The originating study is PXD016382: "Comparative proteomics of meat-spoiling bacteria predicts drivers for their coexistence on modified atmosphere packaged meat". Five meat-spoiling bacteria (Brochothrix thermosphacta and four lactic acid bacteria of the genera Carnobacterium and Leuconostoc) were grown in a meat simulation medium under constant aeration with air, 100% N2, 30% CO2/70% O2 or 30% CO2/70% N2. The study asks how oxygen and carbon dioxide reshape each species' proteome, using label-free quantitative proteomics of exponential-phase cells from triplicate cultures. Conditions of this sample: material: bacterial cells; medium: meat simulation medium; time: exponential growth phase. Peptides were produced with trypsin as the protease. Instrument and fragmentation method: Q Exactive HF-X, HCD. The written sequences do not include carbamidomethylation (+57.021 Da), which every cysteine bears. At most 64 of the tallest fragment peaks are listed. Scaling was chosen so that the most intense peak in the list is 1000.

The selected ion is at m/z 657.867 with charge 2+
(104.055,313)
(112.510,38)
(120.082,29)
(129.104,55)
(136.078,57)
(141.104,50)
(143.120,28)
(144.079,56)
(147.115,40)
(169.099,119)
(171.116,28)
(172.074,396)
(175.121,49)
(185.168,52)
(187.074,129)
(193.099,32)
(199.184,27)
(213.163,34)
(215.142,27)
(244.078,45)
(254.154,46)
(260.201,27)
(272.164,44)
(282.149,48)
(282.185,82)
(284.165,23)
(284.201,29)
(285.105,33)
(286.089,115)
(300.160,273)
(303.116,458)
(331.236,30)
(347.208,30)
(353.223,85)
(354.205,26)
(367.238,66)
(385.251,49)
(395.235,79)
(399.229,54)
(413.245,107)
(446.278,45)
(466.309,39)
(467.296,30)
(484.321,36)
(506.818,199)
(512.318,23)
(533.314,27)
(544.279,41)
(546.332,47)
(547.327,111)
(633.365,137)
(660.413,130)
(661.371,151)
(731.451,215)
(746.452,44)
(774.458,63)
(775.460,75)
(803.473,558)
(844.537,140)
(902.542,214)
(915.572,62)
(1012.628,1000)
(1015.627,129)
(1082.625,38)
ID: NGMPALAITVATR, 0.90
Modifications: none
Theoretical neutral mass: 1313.7126 Da
Cleavages seen: 10 of 12
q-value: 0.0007
Protein match: M42 family metallopeptidase (RAK27_07355, A0AAW9JV50)
Residues: 309-321
Neutral mass: 1313.719 Da
Order not shown by the fragments: N1-G2, A11-T12
Fragment ions: Imm-M = 104.055, int. PA-CO = 141.104, int. VA-CO = 143.120, a(2) = 144.079, int. PA = 169.099, int. VA = 171.116, b(2) = 172.074, y(1) = 175.121, int. IT = 215.142, int. TVA-H2O = 254.154, int. TVA = 272.164, int. PAL = 282.185, b(3)-H2O = 285.105, b(3)-NH3 = 286.089, b(3) = 303.116, y(3) = 347.208, int. PALA = 353.223, int. AITV = 385.251, y(4) = 446.278, int. PALAI = 466.309, y(10)++ = 506.818, y(5) = 547.327, y(6) = 660.413, y(7) = 731.451, y(8) = 844.537, y(9) = 915.572, y(10) = 1012.628
Looks chimeric with: EGILVGISSGAAIK, 2+, precursor 657.89. Ions: y(1) = 147.115, b(2) = 187.074, y(2) = 260.201, b(3) = 300.160, y(3) = 331.236, b(4) = 413.245, b(5) = 512.318, y(6) = 546.332, y(7) = 633.365, y(8) = 746.452, y(9) = 803.473, y(10) = 902.542, y(11) = 1015.627